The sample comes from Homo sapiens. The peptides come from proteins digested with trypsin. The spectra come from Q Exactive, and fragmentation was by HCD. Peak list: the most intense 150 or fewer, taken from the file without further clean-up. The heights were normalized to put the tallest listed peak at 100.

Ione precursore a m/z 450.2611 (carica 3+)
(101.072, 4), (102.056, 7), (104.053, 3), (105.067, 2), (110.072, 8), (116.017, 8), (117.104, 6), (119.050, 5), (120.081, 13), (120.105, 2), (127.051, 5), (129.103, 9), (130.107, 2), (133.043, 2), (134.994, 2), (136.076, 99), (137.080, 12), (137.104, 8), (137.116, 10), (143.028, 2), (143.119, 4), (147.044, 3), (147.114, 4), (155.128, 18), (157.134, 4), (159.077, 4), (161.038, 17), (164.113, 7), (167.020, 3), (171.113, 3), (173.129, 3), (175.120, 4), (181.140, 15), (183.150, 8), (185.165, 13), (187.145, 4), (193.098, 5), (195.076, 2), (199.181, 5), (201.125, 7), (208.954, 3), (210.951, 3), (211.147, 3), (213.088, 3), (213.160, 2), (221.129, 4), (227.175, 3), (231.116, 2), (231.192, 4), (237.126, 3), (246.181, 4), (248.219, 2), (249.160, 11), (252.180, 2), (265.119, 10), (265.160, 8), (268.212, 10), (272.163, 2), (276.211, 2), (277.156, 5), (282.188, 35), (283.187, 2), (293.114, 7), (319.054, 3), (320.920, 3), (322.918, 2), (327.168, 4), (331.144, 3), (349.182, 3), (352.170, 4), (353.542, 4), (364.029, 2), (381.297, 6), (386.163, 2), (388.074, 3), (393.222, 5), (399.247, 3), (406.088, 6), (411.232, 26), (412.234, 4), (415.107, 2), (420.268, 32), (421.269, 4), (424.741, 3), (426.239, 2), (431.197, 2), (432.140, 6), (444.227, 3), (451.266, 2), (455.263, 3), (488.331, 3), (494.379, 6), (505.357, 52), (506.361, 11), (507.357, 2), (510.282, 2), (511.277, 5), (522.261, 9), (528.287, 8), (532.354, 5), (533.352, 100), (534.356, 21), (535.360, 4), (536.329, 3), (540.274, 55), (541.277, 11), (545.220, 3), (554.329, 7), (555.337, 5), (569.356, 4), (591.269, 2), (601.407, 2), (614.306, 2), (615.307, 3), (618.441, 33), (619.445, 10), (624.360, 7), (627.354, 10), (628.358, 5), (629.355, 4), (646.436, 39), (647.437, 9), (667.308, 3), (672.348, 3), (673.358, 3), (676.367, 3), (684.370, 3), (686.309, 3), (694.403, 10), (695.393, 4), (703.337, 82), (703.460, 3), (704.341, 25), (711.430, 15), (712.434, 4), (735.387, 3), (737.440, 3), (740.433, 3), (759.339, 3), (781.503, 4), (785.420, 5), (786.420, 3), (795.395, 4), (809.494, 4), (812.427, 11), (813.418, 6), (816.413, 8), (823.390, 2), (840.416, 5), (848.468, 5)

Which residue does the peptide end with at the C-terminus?
Arginine, written R.

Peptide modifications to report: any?
Yes. Present: a heavy SILAC label on R1 and a heavy SILAC label on R11.

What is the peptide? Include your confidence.
#1 R[Label:13C(6)]ISGLIYEETR[Label:13C(6)]: near certain, 99%

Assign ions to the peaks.
E immonium	102.056
Y immonium	136.076
Y immonium M+1	137.080
int GL-CO	143.119
y1-NH3	164.113
int GL	171.113
int IS-CO	173.129
y1	181.140
int LI-CO	199.181
int IS	201.125
int LI	227.175
a2	248.219
int IY-CO	249.160
int YE-CO	265.119
y2-NH3	265.160
b2	276.211
int IY	277.156
y2	282.188
int YE	293.114
y5²⁺	352.170
y3-H2O	393.222
y3	411.232
y3 M+1	412.234
b4	420.268
b4 M+1	421.269
a5	505.357
a5 M+1	506.361
y4-H2O	522.261
b5	533.352
b5 M+1	534.356
b5 M+2	535.360
y4	540.274
y4 M+1	541.277
a6	618.441
a6 M+1	619.445
b6	646.436
b6 M+1	647.437
y5-NH3	686.309
y5	703.337
y5 M+1	704.341
a7	781.503
b7	809.494

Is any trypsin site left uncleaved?
No site was missed.